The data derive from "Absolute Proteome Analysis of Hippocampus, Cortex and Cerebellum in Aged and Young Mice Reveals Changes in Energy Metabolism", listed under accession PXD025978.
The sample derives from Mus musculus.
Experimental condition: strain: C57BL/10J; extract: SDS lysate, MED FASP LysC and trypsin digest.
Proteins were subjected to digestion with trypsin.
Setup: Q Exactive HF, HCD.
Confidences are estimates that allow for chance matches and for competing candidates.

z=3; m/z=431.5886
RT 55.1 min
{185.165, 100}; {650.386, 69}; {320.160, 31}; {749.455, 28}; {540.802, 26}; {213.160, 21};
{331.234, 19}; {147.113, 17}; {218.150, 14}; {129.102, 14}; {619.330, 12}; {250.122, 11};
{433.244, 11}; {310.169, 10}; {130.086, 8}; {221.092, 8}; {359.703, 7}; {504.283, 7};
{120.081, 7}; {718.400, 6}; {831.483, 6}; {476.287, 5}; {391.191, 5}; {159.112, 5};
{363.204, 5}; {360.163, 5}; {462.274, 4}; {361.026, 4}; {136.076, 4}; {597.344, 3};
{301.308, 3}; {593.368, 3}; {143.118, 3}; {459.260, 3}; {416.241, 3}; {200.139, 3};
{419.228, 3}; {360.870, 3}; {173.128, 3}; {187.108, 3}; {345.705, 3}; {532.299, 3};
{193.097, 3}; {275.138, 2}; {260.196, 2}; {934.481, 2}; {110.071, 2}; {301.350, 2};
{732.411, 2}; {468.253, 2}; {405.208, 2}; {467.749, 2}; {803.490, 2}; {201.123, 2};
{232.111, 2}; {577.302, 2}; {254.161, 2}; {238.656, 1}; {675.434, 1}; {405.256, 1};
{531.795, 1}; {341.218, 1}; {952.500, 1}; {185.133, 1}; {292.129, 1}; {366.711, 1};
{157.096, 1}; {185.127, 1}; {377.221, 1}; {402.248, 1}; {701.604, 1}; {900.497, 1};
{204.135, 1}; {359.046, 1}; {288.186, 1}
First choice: VLPRIHDVLCK
Estimated probability: 0.99
Other candidates: none
Mods: none | Formula: C58H101N17O14S | Theoretical neutral mass: 1291.7435 Da | Mass error: +0.4 ppm | Share of listed intensity explained: 45% | Bond coverage: 7 of 10 | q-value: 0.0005 | Taxon: Mus musculus | Neutral mass: 1291.744 Da | Order not fixed by the main ion series: P3-H6
Ions assigned: 110.07 = imm(H), 129.10 = y1-H2O, 130.09 = y1-NH3, 147.11 = y1, 185.17 = a2, 213.16 = b2, 232.11 = y2-H2O, 250.12 = y2, 360.87 = y9³⁺, 363.20 = y3, 416.24 = b7²⁺, 462.27 = y4, 531.80 = y9-H2O²⁺, 540.80 = y9²⁺, 577.30 = y5, 597.34 = y10²⁺, 619.33 = internal PRIHD, 718.40 = internal PRIHDV, 803.49 = a7, 831.48 = b7